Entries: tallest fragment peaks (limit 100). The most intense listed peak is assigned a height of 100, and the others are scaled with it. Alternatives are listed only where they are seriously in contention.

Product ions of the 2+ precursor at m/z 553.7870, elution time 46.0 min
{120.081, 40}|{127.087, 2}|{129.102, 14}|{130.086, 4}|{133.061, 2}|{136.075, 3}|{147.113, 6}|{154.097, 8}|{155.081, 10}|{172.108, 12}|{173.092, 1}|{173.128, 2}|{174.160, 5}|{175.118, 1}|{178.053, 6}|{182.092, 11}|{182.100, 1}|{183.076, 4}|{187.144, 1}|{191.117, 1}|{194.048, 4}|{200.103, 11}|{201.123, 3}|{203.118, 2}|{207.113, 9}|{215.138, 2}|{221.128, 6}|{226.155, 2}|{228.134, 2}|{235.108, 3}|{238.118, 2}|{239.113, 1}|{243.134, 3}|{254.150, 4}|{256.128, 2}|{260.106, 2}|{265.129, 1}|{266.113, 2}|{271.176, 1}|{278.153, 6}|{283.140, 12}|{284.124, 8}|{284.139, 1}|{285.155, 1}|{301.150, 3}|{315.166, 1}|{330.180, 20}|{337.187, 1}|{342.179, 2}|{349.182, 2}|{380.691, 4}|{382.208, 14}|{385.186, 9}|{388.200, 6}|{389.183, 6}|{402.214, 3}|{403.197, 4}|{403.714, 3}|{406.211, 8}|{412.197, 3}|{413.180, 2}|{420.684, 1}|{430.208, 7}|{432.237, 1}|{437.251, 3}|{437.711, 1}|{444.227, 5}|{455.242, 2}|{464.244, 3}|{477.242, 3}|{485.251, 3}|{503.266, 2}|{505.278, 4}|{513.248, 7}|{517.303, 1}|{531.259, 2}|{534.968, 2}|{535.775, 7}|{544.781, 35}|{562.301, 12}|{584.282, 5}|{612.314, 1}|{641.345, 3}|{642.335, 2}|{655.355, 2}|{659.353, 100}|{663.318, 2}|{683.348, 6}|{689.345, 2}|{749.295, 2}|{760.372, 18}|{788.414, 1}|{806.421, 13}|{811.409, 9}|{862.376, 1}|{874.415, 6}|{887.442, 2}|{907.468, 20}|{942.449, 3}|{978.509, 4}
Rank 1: QATFPGVQMK (almost certain)
Calculated monoisotopic mass: 1105.5590 Da | Precursor error: +0.4 ppm | Share of listed intensity explained: 71% | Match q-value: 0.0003 | Protein's organism: Candida albicans | Measured neutral mass: 1105.559 Da
Marked peaks:
immonium F	120.081
internal PG-CO	127.087
y1-H2O+	129.102
y1-NH3+	130.086
y1+	147.113
internal PG	155.081
a2+	172.108
internal AT	173.092
b2-H2O+	182.092
b2-NH3+	183.076
b2+	200.103
internal VQ	228.134
internal PGV	254.150
internal QM	260.106
y2+	278.153
b3-H2O+	283.140
b3-NH3+	284.124
internal GVQ	285.155
b3+	301.150
y6++	330.180
internal PGVQ	382.208
y3-H2O+	388.200
y3-NH3+	389.183
internal TFPG	403.197
y7++	403.714
y3+	406.211
b4-H2O+	430.208
y4+	505.278
internal PGVQM	513.248
precursor-H2O++	544.781
y5+	562.301
b6-H2O+	584.282
y6+	659.353
b7-H2O+	683.348
y7+	806.421
b8-H2O+	811.409
y8+	907.468
b9-H2O+	942.449
y9+	978.509

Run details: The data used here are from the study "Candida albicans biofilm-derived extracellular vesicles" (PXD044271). Sample origin: Candida albicans. Biofilm EVs (20 µg protein) lysed in SDS with sonication, TCA precipitated, SP3 bead cleanup, DTT/IAA, Trypsin/Lys-C digestion; nanoLC (PepMap C18) coupled to Q Exactive, data-dependent MS/MS, Mascot search against Swiss-Prot Fungi. Experimental condition: strain: SC5314; material: biofilm-derived extracellular vesicles; medium: RPMI 1640 with HEPES; time: 48 h biofilm growth. Protease for the digest: trypsin. Measurements were performed with Q Exactive HF as the instrument.